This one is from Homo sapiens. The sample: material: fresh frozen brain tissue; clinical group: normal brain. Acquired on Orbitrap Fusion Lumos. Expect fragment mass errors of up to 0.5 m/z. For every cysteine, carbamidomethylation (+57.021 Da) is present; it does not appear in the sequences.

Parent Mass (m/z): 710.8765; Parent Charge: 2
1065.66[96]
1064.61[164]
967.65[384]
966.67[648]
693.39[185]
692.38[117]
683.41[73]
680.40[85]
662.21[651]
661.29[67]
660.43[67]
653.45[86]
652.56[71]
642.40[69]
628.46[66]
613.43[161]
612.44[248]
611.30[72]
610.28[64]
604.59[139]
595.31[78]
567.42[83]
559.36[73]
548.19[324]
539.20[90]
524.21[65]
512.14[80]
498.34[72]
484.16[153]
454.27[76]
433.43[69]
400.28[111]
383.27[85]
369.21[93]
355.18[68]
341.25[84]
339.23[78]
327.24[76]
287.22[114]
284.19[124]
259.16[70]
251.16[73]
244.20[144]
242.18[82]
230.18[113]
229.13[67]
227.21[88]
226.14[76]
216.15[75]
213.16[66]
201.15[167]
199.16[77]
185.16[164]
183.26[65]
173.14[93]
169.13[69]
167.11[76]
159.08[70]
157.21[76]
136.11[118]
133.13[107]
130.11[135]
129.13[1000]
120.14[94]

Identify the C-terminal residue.
Residue: lysine (K).

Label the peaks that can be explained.
498.34: y4+ | 611.30: y5+ +L | 1064.61: y9+ | 653.45: y11++ +LK | 229.13: b2+ +DL | 454.27: b4+ +KP | 129.13: y1-H2O+ | 216.15: y2-H3PO4+ | 287.22: y3-H3PO4+ | 400.28: y4-H3PO4+ | 966.67: y9-H3PO4+ | 548.19: y10-H3PO4++ | 604.59: y11-H3PO4++ | 339.23: b3-H2O+ | 680.40: b6-NH3+ | 201.15: a2+ | 484.16: y8++ or y9-H3PO4++ | 662.21: precursor-H3PO4++ | 1065.66: y9+ isotope

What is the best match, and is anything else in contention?
DLKPENLLLAS(ph)K (0.99)

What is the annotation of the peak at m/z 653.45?
m/z 653.45 is identified as y11++, representing the last 11 residues (LKPENLLLASK), charge 2+.

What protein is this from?
Calcium/calmodulin-dependent protein kinase type II subunit beta (CAMK2B, Q13554), residues 136 to 147; it is shared, with other genes numbering 3.

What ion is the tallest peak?
The peak at m/z 129.13 belongs to y1-H2O+, i.e. the last residue (K), charge 1+ after loss of water.